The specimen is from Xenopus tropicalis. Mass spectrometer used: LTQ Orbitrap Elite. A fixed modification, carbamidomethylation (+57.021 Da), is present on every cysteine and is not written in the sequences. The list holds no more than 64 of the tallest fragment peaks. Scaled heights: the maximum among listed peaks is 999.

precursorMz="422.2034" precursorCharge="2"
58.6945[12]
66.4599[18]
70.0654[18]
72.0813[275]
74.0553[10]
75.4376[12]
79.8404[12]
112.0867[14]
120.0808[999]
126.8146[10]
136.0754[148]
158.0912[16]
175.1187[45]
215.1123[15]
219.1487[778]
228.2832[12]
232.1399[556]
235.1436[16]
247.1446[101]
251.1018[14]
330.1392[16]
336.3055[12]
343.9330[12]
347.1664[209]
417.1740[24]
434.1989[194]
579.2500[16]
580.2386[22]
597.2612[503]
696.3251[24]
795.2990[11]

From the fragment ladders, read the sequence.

The precursor ion (m/z 422.2034, charge 2+) has a neutral mass of 842.392 Da.

From the C-terminus, the y series, with water plus one proton (19.018) as its origin:
y1 175.1187: +156.1009 = R
y2 232.1399: +57.0212 = G
y3 347.1664: +115.0265 = possibly D
y4 434.1989: +87.0325 = S
y5 597.2612: +163.0623 = Y
y6 696.3251: +99.0639 = V
The whole peptide (MH+) lies 147.07 above the last y ion, matching F

What the steps support is FVYS[115.0265]GR; they leave the rest open.

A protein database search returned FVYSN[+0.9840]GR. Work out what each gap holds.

The gap of 115.0265 is N[+0.9840], calculated 115.027.
Total: 842.392 Da calculated, 842.392 Da from the precursor.

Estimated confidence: 99%
Fragment matches: V immonium at 72.08 | R-NH3 immonium at 112.09 | F immonium at 120.08 | Y immonium at 136.08 | y1-NH3 at 158.09 | y1 at 175.12 | y2-NH3 at 215.11 | a2 at 219.15 | y2 at 232.14 | b2 at 247.14 | internal YS at 251.10 | y3-NH3 at 330.14 | y3 at 347.17 | y4-NH3 at 417.17 | y4 at 434.20 | y5-H2O at 579.25 | y5-NH3 at 580.24 | y5 at 597.26 | y6 at 696.33